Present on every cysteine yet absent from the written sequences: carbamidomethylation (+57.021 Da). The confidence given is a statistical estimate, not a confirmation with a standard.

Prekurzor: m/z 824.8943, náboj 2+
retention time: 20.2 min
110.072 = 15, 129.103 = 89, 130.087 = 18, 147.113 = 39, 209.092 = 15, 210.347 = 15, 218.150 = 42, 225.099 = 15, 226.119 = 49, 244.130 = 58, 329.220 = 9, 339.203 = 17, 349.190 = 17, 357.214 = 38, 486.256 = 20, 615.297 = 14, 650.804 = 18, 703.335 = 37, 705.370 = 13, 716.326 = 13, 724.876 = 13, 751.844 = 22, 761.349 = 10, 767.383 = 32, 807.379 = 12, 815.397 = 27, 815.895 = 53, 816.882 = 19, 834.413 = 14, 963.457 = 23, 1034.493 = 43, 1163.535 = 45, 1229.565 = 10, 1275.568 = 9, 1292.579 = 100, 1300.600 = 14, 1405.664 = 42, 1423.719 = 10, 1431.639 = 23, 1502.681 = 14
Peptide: DKIEEAEEREAMAK
ID confidence: 0.99
PTMs: none | Error: -2.0 ppm | Bond coverage: 12 of 13 | Observed mass: 1647.774 Da | Order not shown by the fragments: R9-E10
Identified fragments:
110.072 = 15 <?>, 129.103 = 89 <y1-H2O>, 130.087 = 18 <y1-NH3>, 147.113 = 39 <y1>, 209.092 = 15 <?>, 210.347 = 15 <?>, 218.150 = 42 <y2>, 225.099 = 15 <?>, 226.119 = 49 <b2-H2O>, 244.130 = 58 <b2>, 329.220 = 9 <a3>, 339.203 = 17 <b3-H2O>, 349.190 = 17 <y3>, 357.214 = 38 <b3>, 486.256 = 20 <b4>, 615.297 = 14 <b5>, 650.804 = 18 <b11²⁺>, 703.335 = 37 <y12²⁺>, 705.370 = 13 <y6>, 716.326 = 13 <b12²⁺>, 724.876 = 13 <?>, 751.844 = 22 <b13²⁺>, 761.349 = 10 <?>, 767.383 = 32 <y13²⁺>, 807.379 = 12 <?>, 815.397 = 27 <?>, 815.895 = 53 <parent-H2O²⁺>, 816.882 = 19 <?>, 834.413 = 14 <y7>, 963.457 = 23 <y8>, 1034.493 = 43 <y9>, 1163.535 = 45 <y10>, 1229.565 = 10 <b10>, 1275.568 = 9 <?>, 1292.579 = 100 <y11>, 1300.600 = 14 <b11>, 1405.664 = 42 <y12>, 1423.719 = 10 <?>, 1431.639 = 23 <b12>, 1502.681 = 14 <b13>

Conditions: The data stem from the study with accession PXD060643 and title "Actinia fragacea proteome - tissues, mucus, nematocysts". The sample was sourced from Actinia fragacea. The proteins had been digested by trypsin. Acquisition details: instrument Q Exactive HF, fragmentation HCD.